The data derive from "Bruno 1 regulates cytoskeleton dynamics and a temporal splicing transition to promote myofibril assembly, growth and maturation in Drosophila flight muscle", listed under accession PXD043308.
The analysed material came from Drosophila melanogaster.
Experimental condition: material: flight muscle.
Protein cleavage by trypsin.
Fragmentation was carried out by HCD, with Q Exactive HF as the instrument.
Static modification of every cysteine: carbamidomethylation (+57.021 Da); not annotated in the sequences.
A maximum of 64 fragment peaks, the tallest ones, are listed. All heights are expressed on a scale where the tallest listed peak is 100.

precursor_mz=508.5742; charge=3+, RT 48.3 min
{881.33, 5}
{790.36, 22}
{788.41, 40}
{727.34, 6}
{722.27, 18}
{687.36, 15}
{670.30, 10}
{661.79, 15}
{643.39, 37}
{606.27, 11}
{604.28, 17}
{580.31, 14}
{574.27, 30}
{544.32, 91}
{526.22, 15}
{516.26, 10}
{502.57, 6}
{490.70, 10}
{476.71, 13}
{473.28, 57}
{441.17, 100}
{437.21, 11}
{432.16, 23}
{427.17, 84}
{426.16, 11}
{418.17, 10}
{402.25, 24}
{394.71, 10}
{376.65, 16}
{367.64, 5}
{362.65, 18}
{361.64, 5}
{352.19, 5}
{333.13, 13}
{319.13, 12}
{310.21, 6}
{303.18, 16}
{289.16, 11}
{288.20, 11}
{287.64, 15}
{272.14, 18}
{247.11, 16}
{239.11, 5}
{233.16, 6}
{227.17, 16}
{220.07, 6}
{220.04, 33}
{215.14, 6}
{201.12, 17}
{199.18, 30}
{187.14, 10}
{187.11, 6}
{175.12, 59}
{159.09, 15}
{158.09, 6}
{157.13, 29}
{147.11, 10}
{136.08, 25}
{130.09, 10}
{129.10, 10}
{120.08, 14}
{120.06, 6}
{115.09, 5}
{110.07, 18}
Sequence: ALQNAESEVAALNR with a calcium ion in place of two protons (+37.947 Da) (unlocalised)
Reliability: fairly high, 90%
Neutral mass: 1522.701 Da
Assigned peaks: 157.13: a2 | 158.09: y1-NH3 | 175.12: y1 | 272.14: y2-NH3 | 289.16: y2 | 402.25: y3 | 473.28: y4 | 502.57: precursor-H2O+++ | 544.32: y5 | 606.27: y11++ | 643.39: y6 | 661.79: y12-NH3++ | 670.30: y12++ | 881.33: b8